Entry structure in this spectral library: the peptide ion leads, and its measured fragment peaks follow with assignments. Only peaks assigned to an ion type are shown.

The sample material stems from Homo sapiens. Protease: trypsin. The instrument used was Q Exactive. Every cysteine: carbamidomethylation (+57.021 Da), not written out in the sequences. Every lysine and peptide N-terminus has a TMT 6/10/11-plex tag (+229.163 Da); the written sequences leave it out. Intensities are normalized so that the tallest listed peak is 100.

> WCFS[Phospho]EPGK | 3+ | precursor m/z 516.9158
120.081	80	immonium F
133.043	3	immonium C(cam)
155.081	3	PG internal
230.170	67	tag ion
265.678	31	y3++
308.106	3	CF internal
376.275	33	y1+
388.254	16	a1+
416.249	35	b1+
433.297	100	y2+
530.349	77	y3+
548.283	22	a2+
576.279	52	b2+
641.379	2	y4-H2O+
695.354	11	a3+
723.347	4	b3+
792.371	13	b4-H3PO4+
921.408	9	b5-H3PO4+
Confidence: firm

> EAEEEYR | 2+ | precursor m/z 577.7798
112.087	16	immonium R-NH3
136.075	89	immonium Y
158.092	47	y1-NH3+
173.091	7	AE-CO internal
175.119	90	y1+
201.087	22	AE internal
230.170	49	tag ion
241.081	12	EE-H2O internal
259.092	15	EE internal
312.118	4	AEE-H2O internal
321.155	29	y2-NH3+
330.129	10	AEE internal
331.217	21	a1+
338.181	100	y2+
359.212	43	b1+
402.255	14	a2+
430.249	34	b2+
459.173	5	AEEE internal
467.225	19	y3+
531.297	20	a3+
559.291	65	b3+
596.266	18	y4+
660.338	28	a4+
688.333	72	b4+
789.380	33	a5+
796.344	25	y6+
799.365	4	b5-H2O+
817.375	47	b5+
Confidence: firm

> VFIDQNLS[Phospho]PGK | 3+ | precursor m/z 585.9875
120.081	11	immonium F
229.118	4	ID internal
230.170	69	tag ion
244.092	6	DQ internal
265.678	23	y3++
281.088	3	LS[Phospho] internal
300.189	8	y4-H3PO4++
301.243	23	a1+
329.238	60	b1+
356.731	3	y5-H3PO4++
376.275	36	y1+
433.296	97	y2+
448.311	12	a2+
476.306	100	b2+
530.349	59	y3+
561.395	10	a3+
589.390	36	b3+
599.371	13	y4-H3PO4+
704.416	84	b4+
712.452	10	y5-H3PO4+
804.476	6	a5+
832.474	22	b5+
918.521	6	a6+
946.518	12	b6+
Confidence: firm

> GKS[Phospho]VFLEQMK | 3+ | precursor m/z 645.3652
120.080	16	immonium F
230.170	100	tag ion
287.190	4	b1+
322.727	6	b2++
357.238	26	b3-H3PO4++
376.275	41	y1+
406.772	17	b4-H3PO4++
480.306	13	b5-H3PO4++
507.314	20	y2+
536.848	6	b6-H3PO4++
601.369	9	b7-H3PO4++
612.704	18	p-H3PO4+++
618.343	6	y3-NH3+
635.374	12	y3+
665.400	8	b8-H3PO4++
764.414	14	y4+
877.499	11	y5+
1024.563	7	y6+
Confidence: firm

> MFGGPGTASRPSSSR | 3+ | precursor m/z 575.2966
112.087	19	immonium R-NH3
120.081	30	immonium F
155.081	15	GP internal
158.092	11	y1-NH3+
175.119	40	y1+
205.097	6	FG internal
212.103	7	GGP internal
230.170	100	tag ion
238.118	11	PGT-H2O internal
256.129	5	PGT internal
262.118	6	FGG internal
262.150	5	y2+
269.124	5	GGPG internal
333.215	20	a1+
361.210	27	b1+
436.215	7	y4+
508.278	16	b2+
515.258	10	y5-H2O+
516.238	10	y5-NH3+
533.266	60	y5+
565.299	27	b3+
580.295	5	y12++
594.326	7	a4+
608.803	9	y13++
622.320	66	b4+
673.339	5	y14-H2O++
682.338	14	y14++
759.372	23	y7-NH3+
776.394	14	b6+
830.410	18	y8-NH3+
849.445	5	a7+
877.444	5	b7+
931.450	7	y9-NH3+
988.478	11	y10-NH3+
1085.532	5	y11-NH3+
1142.554	5	y12-NH3+
1199.574	7	y13-NH3+
Confidence: firm